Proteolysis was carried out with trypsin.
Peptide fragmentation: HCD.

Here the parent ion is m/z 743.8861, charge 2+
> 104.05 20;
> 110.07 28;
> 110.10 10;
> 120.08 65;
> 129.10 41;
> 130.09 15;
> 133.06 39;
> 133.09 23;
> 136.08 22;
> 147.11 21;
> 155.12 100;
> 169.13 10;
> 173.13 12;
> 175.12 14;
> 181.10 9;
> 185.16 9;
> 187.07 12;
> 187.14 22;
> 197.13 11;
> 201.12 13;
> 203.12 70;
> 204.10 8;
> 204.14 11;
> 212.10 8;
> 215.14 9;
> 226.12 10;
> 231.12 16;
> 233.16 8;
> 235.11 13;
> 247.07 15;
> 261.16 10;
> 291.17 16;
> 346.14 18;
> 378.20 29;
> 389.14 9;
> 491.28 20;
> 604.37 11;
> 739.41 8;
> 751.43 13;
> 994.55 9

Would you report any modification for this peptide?
No, none.

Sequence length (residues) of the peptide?
Its length is 14 residues.

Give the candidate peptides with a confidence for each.
VMDFGSVFLLSSGK
Estimated probability: 99%
Not ruled out: none

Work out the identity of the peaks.
104.05 [immonium M]; 120.08 [immonium F]; 129.10 [y1-H2O]; 130.09 [y1-NH3]; 147.11 [y1]; 173.13 [internal LS-CO]; 201.12 [internal LS]; 203.12 [a2]; 204.14 [y2]; 231.12 [b2]; 233.16 [internal FL-CO]; 247.07 [internal MD]; 261.16 [internal FL]; 291.17 [y3]; 346.14 [b3]; 378.20 [y4]; 491.28 [y5]; 604.37 [y6]; 751.43 [y7]; 994.55 [y10]

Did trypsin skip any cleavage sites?
Zero missed sites.

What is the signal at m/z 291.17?
The annotation at m/z 291.17 is y3, which stands for the last 3 residues (SGK), charge 1+.

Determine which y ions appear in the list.
y1, y2, y3, y4, y5, y6, y7 and y10.

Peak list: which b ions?
b2 and b3.